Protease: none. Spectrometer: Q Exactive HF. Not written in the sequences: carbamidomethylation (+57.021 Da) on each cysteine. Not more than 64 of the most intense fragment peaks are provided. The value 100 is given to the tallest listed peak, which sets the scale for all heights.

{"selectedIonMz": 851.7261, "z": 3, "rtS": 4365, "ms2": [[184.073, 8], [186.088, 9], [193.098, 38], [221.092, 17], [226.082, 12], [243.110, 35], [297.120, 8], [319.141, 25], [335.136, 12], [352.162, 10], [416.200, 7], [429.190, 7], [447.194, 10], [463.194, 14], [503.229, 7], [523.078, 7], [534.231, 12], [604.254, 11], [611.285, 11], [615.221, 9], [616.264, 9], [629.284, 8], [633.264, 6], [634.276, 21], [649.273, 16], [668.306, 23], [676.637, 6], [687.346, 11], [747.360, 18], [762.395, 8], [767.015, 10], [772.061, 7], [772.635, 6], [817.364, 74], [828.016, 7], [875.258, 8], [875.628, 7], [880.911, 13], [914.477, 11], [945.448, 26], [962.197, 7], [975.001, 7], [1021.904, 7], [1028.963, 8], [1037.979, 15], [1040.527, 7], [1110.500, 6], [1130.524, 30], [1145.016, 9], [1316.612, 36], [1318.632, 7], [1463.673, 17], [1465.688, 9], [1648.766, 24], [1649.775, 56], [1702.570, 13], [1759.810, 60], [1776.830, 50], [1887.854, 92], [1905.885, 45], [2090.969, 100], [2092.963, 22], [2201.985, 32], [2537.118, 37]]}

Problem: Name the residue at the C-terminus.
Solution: Tyrosine, Y.

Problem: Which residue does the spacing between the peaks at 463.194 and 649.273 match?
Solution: The distance between the peaks is 186.079, which fits the residue mass of tryptophan (W), 186.079.

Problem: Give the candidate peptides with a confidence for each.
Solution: GYNQWQQGQFWGQKPWSQHY (0.90)

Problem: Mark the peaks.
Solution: internal-QG at 186.088; a2 at 193.098; b2 at 221.092; internal-NQ at 243.110; y2 at 319.141; b3 at 335.136; y3-H2O at 429.190; y3 at 447.194; b4 at 463.194; y4 at 534.231; b5 at 649.273; y6 at 817.364; y7 at 945.448; y9 at 1130.524; y10 at 1316.612; y11 at 1463.673; y13 at 1648.766; y14-NH3 at 1759.810; y14 at 1776.830; y15-NH3 at 1887.854; y16 at 2090.969; y17-NH3 at 2201.985

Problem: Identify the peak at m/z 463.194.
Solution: m/z 463.194 = b4; the first 4 residues (GYNQ), charge 1+.

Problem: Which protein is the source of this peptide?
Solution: Heterogeneous nuclear ribonucleoprotein U (HNRNPU, Q00839), residues 801 to 820.

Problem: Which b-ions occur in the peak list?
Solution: b2, b3, b4 and b5.

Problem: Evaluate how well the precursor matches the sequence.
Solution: Compared with the calculated m/z (851.7210), the error amounts to +6.0 ppm.